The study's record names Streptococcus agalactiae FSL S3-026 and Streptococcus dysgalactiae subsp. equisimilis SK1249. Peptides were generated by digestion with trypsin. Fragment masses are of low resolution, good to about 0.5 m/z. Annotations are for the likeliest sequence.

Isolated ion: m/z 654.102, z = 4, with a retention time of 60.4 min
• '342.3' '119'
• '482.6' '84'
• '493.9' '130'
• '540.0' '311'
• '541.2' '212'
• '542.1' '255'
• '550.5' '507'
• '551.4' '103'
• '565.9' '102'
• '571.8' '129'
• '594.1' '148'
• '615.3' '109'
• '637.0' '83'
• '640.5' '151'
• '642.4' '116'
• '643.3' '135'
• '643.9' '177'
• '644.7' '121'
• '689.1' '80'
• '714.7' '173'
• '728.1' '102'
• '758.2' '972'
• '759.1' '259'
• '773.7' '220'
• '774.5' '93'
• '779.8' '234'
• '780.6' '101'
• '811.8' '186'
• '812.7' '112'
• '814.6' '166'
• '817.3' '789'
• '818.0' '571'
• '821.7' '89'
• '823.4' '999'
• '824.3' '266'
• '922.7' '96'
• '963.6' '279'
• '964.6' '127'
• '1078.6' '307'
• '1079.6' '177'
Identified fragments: y14^2 at 714.7 | y15^2 +S at 758.2 | y16^2 +L at 814.6 | b11^2 at 550.5 | b17^2 at 821.7 | y6-17 at 642.4
Candidates, best first:
* IAATDSVINTLSGQQAAAQNQVTAIK (60%)
* none of these (40%)
Neutral mass: 2612.379 Da